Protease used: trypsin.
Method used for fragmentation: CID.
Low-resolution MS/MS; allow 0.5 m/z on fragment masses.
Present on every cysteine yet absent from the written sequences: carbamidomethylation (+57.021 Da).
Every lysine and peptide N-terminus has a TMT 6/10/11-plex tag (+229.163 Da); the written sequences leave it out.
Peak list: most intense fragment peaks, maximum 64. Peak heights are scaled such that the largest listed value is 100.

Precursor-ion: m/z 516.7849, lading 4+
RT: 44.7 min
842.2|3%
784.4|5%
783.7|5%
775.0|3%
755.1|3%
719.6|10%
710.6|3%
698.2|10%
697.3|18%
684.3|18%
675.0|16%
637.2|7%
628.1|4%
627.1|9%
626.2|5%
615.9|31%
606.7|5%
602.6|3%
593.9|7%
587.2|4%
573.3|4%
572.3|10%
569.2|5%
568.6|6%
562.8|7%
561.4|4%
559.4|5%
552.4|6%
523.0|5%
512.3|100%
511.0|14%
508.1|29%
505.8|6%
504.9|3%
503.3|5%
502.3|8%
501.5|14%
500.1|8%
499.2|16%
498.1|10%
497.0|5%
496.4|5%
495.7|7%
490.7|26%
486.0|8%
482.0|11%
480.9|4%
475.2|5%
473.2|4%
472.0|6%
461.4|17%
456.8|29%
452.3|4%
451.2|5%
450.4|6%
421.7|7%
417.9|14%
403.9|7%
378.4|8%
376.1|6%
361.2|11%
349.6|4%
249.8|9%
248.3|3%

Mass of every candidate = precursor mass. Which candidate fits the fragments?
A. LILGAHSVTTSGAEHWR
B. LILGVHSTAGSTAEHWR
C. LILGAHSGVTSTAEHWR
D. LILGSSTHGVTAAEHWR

A: LILGAHSVTTSGAEHWR.

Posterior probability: 99%
Peak identities:
512.3: precursor-H2O⁴⁺
615.9: y11²⁺
456.8: y12³⁺
684.3: y12²⁺ or b12²⁺
697.3: b5
461.4: b7²⁺
499.2: y14³⁺
417.9: b6²⁺
511.0: b8²⁺
361.2: y2
719.6: b13²⁺ or y13²⁺
498.1: y3
572.3: y10²⁺
627.1: y4
249.8: y3²⁺
378.4: y6²⁺
569.2: b3
628.1: y4 isotope
842.2: y7